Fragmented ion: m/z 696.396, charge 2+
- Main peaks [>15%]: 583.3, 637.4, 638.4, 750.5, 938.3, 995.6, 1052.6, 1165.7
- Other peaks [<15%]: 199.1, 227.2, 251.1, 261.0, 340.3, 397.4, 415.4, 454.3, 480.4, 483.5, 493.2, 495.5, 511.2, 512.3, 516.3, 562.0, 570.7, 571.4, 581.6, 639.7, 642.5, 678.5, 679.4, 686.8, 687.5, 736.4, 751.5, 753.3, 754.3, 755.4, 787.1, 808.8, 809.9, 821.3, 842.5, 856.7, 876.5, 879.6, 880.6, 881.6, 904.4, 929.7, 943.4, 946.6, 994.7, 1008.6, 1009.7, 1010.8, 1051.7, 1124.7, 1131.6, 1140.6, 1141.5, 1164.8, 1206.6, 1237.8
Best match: IIIGGGMAYTFLK(+8) 0.99
PTMs: a heavy SILAC label on K13 | Intensity explained: 52% | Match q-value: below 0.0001 | From protein: Phosphoglycerate kinase (pgk, A6QF82) | Neutral mass: 1390.777 Da
Ions assigned:
- b2, 227.2
- b3, 340.3
- y3, 415.4
- b5, 454.3
- b6-H2O, 493.2
- y4, 516.3
- y11++, 583.3
- b7, 642.5
- y5, 679.4
- prec-H2O++, 687.5
- y6, 750.5
- y6 iso1, 751.5
- b9, 876.5
- y9, 995.6
- y10, 1052.6
- b11, 1124.7
- y11, 1165.7
- b12, 1237.8

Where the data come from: The biological material was derived from Staphylococcus aureus subsp. aureus str. Newman. Conditions of this sample: strain: Newman; material: cells; medium: chemically defined medium without methionine; treatment: methionine addition after methionine deprivation; dose: 10 mM methionine. The protein sample was treated with trypsin for digestion. MS2 resolution: low (0.5 m/z tolerance).